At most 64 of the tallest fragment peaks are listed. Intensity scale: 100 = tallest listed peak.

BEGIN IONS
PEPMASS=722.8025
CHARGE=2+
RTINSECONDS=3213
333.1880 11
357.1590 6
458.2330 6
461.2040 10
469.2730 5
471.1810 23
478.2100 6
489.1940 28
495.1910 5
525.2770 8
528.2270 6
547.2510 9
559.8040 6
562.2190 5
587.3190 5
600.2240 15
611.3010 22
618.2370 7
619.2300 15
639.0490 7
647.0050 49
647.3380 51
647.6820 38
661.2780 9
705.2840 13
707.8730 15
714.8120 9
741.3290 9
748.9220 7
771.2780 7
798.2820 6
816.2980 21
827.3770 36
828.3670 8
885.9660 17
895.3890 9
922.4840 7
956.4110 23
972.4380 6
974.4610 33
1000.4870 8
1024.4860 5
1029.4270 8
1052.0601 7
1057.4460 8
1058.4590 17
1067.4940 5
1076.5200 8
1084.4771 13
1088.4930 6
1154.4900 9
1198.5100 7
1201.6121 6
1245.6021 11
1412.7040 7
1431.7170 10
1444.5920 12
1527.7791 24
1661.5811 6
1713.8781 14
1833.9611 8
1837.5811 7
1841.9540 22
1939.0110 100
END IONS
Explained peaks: 333.1880: y2, 611.3010: y4, 827.3770: y6, 956.4110: y7, 1057.4460: y8, 489.1940: b4, 618.2370: b5, 705.2840: b6, 471.1810: b4-H2O, 600.2240: b5-H2O, 816.2980: b7-H2O, 461.2040: a4, 1444.5920: precursor, 495.1910: internal-SEFM, 828.3670: y6 iso1
Suggested sequence: (-17.03)-QEFTESEFMKW - secure
Monoisotopic mass: 1443.6017 Da
Share of listed intensity explained: 27%
Bonds covered: 6 of 10
Species: Homo sapiens

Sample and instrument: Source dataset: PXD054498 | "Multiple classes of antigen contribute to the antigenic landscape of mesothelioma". The sample was obtained from Homo sapiens. The sample: material: pleural effusion cells; clinical group: epithelioid malignant pleural mesothelioma; extract: HLA class I peptides (W6/32 immunoprecipitation). Which protease was used? None; the peptides were measured undigested. The experiment used Bruker Daltonics timsTOF series as its mass spectrometer.